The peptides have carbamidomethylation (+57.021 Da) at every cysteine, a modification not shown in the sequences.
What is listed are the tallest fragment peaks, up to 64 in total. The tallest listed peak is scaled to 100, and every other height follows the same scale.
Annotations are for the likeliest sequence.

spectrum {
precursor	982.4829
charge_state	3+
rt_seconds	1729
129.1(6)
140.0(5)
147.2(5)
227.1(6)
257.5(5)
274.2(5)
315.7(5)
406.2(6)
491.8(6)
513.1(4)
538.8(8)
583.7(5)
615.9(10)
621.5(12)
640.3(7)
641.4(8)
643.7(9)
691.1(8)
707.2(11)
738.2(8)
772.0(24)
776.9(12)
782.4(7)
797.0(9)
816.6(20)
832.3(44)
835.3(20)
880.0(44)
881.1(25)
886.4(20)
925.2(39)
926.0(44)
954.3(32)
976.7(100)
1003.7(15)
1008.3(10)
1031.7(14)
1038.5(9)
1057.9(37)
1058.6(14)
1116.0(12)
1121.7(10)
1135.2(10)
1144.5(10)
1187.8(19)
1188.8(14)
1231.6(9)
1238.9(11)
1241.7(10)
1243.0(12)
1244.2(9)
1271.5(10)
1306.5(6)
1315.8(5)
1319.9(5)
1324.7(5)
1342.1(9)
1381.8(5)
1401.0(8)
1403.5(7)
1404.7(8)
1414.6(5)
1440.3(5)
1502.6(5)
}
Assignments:
- 147.2: y1
- 406.2: y4
- 1187.8: y12
- 1315.8: y13
- 772.0: y15 2+
- 1057.9: y20 2+
- 315.7: b5 2+
- 832.3: b7
- 1058.6: b9
- 1403.5: b12
- 1502.6: b13
- 880.0: b15 2+
- 1306.5: b24 2+
- 129.1: y1-H2O
- 976.7: p-H2O 3+
- 1188.8: y12 isotope
Suggested sequence: ESRQESDPEDDDVKKPALQSSVVATSK [90%]
Modifications: none | Molecular formula: C121H201N35O50 | Theoretical neutral mass: 2944.4262 Da | Share of listed intensity explained: 38% | Backbone bonds with an ion: 10 of 26 | Source protein: Pinin (Pnn, O35691) | Location: 95-121 | Protein's organism: Mus musculus | Order taken from the database: E1-E5, S6-D7, P8-E9, P16-V23, T25-S26

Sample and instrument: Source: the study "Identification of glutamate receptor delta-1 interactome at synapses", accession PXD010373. Taxon: Mus musculus. The sample: strain: Swiss; material: brain synaptic membrane fraction; time: postnatal day 15; extract: immunoprecipitation, on-bead tryptic digest. The protein sample was treated with trypsin for digestion. Data were collected with HCD fragmentation on Orbitrap Fusion Lumos. Expect fragment mass errors of up to 0.5 m/z.